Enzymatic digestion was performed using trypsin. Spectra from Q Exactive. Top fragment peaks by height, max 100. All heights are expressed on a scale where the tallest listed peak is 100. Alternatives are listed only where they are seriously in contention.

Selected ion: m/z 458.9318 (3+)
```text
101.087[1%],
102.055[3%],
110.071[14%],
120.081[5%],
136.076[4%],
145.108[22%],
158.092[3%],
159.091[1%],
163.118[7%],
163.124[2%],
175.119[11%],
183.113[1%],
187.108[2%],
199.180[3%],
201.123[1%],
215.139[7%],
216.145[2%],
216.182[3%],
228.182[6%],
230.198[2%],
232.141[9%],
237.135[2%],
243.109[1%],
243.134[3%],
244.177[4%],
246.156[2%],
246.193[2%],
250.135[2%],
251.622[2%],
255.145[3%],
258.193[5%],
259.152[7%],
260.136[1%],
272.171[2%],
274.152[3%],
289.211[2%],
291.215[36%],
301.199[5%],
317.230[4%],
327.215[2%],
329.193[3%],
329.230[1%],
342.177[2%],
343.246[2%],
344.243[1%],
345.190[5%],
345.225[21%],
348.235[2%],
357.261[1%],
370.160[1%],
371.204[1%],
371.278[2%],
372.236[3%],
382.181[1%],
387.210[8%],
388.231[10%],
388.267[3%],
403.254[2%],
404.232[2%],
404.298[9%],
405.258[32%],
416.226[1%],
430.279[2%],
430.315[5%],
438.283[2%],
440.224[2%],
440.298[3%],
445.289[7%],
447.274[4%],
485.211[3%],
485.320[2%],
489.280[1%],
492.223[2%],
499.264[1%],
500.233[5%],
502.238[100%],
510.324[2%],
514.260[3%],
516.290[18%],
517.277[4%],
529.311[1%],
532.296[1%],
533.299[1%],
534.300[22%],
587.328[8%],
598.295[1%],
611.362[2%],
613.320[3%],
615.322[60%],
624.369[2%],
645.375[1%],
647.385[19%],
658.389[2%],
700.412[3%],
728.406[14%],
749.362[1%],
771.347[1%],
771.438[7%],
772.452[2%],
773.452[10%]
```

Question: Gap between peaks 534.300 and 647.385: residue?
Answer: That is a gap of 113.085, so it matches leucine or isoleucine (L/I) (residue mass 113.084).

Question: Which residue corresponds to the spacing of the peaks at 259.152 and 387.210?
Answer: The spacing of 128.058 matches glutamine (Q), whose residue mass is 128.059.

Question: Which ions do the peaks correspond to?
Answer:
291.215,y1 +K(+144.10)
405.258,y2 +N
534.300,y3 +E
647.385,y4 +L
259.152,b1 +(+144.10)-N
387.210,b2 +Q
502.238,b3 +D
615.322,b4 +L
728.406,b5 +I
388.231,y2-NH3
516.290,y3-H2O
517.277,y3-NH3
485.211,b3-NH3
598.295,b4-NH3
587.328,a4
700.412,a5
215.139,internal LE-CO
243.134,internal LE
102.055,imm. E
145.108,cleaved tag
216.145,internal LE-CO+i

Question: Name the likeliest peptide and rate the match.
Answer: (+144.10)-NQDLILENK(+144.10) (confidence 99%)

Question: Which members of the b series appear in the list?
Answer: b1, b2, b3, b4 and b5.

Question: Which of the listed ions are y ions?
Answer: y1, y2, y3 and y4.

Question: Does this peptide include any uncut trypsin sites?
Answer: No.

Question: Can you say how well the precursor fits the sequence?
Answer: The m/z should be 458.9325 in theory, so the error is -1.6 ppm.